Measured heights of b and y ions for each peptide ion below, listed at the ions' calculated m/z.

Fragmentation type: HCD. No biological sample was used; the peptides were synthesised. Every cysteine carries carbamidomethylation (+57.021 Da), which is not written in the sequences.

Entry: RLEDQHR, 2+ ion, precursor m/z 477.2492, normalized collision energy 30
514.262 : 100 = b4
440.236 : 85 = y3
175.119 : 75 = y1
779.379 : 48 = b6
797.390 : 22 = y6
642.321 : 19 = b5
555.263 : 10 = y4
399.235 : 8 = b3
684.306 : 7 = y5
390.193 : 6 = b6++
312.178 : 2 = y2

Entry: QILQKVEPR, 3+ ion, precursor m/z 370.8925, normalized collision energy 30
272.172 : 100 = y2
500.283 : 42 = y4
628.378 : 30 = y5
175.119 : 24 = y1
401.214 : 23 = y3
242.150 : 12 = b2
314.692 : 8 = y5++
435.264 : 8 = y7++
756.436 : 5 = y6
378.722 : 3 = y6++
355.234 : 2 = b3
483.293 : 1 = b4
491.806 : 1 = y8++

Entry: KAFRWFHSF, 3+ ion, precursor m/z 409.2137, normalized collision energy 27
549.269 : 100 = y8++
166.086 : 68 = y1
253.118 : 66 = y2
487.261 : 40 = b7++
513.751 : 26 = y7++
530.777 : 15 = b8++
390.177 : 8 = y3
440.217 : 4 = y6++
836.457 : 4 = b6
418.732 : 2 = b6++
537.246 : 2 = y4
723.325 : 2 = y5
879.426 : 2 = y6
689.388 : 1 = b5

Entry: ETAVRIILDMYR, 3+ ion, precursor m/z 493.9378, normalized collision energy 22
697.334 : 100 = y5
584.250 : 69 = y4
625.358 : 50 = y10++
540.305 : 37 = y8++
469.223 : 18 = y3
349.171 : 13 = y5++
589.839 : 12 = y9++
462.255 : 11 = y7++
338.182 : 8 = y2
810.418 : 8 = y6
675.882 : 7 = y11++
292.628 : 4 = y4++
231.098 : 3 = b2
670.388 : 3 = b6
175.119 : 1 = y1
392.240 : 1 = b7++
405.713 : 1 = y6++
783.472 : 1 = b7

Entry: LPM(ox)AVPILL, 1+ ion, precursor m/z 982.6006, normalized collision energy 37
429.217 : 100 = b4
211.144 : 51 = b2
358.180 : 30 = b3
528.285 : 15 = b5
245.186 : 12 = y2
455.323 : 10 = y4
625.338 : 2 = b6

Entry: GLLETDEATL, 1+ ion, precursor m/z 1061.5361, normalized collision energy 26
829.394 : 100 = b8
930.441 : 62 = b9
758.357 : 45 = b7
514.287 : 26 = b5
629.314 : 25 = b6
413.239 : 22 = b4
284.197 : 21 = b3
649.304 : 15 = y6
778.346 : 10 = y7
891.431 : 7 = y8
233.150 : 5 = y2
433.229 : 4 = y4
171.113 : 3 = b2
548.256 : 3 = y5
304.187 : 2 = y3

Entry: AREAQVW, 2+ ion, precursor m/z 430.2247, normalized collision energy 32
556.284 : 100 = b5
205.097 : 44 = y1
655.352 : 33 = b6
428.225 : 20 = b4
304.166 : 8 = y2
357.188 : 5 = b3
228.146 : 3 = b2
278.646 : 3 = b5++

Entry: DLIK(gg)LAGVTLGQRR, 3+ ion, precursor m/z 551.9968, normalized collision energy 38
535.825 : 100 = y10++
656.894 : 97 = y11++
479.283 : 55 = y9++
713.436 : 46 = y12++
229.118 : 24 = b2
443.764 : 17 = y8++
175.119 : 12 = y1
629.384 : 5 = y5
730.432 : 5 = y6
365.720 : 3 = y6++
516.300 : 3 = y4
662.385 : 3 = b12++
957.559 : 3 = y9
342.202 : 2 = b3
886.522 : 2 = y8
1070.643 : 2 = y10
315.196 : 1 = y5++
415.254 : 1 = y7++
584.340 : 1 = b4
1138.683 : 1 = b10

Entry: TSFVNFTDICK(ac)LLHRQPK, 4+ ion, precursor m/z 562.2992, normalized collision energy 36
611.348 : 100 = y9++
725.403 : 88 = y11++
775.927 : 74 = y12++
667.890 : 58 = y10++
665.384 : 50 = y5
891.552 : 40 = y7
778.468 : 39 = y6
147.113 : 34 = y1
244.166 : 33 = y2
189.087 : 21 = b2
336.155 : 19 = b3
435.224 : 17 = b4
528.325 : 17 = y4
906.483 : 16 = y14++
531.333 : 13 = y8++
1061.658 : 13 = y8
549.267 : 11 = b5

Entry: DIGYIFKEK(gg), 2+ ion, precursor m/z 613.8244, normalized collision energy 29
665.362 : 100 = y4
998.531 : 97 = y7
778.446 : 85 = y5
286.140 : 55 = b3
229.118 : 44 = b2
518.293 : 41 = y3
449.203 : 28 = b4
941.509 : 23 = y6
390.198 : 13 = y2
261.156 : 12 = y1
389.727 : 7 = y5++
562.287 : 5 = b5
499.769 : 4 = y7++
966.493 : 3 = b8
471.258 : 2 = y6++
709.356 : 1 = b6

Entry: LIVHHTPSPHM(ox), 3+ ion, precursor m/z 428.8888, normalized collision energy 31
584.250 : 100 = y5
400.165 : 95 = y3
166.053 : 75 = y1
529.745 : 70 = y9++
480.211 : 63 = y8++
822.356 : 59 = y7
227.175 : 53 = b2
685.297 : 44 = y6
586.287 : 43 = y10++
303.112 : 37 = y2
411.682 : 33 = y7++
292.628 : 24 = y5++
487.197 : 14 = y4
600.362 : 13 = b5
463.303 : 11 = b4
351.208 : 8 = b6++
701.409 : 8 = b6
300.684 : 5 = b5++

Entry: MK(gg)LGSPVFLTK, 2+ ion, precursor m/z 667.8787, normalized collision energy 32
961.572 : 100 = y9
848.488 : 68 = y8
374.186 : 24 = b2
704.434 : 23 = y6
487.270 : 21 = b3
248.160 : 20 = y2
508.313 : 16 = y4
602.358 : 14 = y10++
791.466 : 11 = y7
361.245 : 10 = y3
974.513 : 10 = b8
147.113 : 9 = y1
827.444 : 8 = b7
631.323 : 6 = b5
1203.710 : 4 = y10
544.291 : 3 = b4
1087.597 : 3 = b9
1188.645 : 2 = b10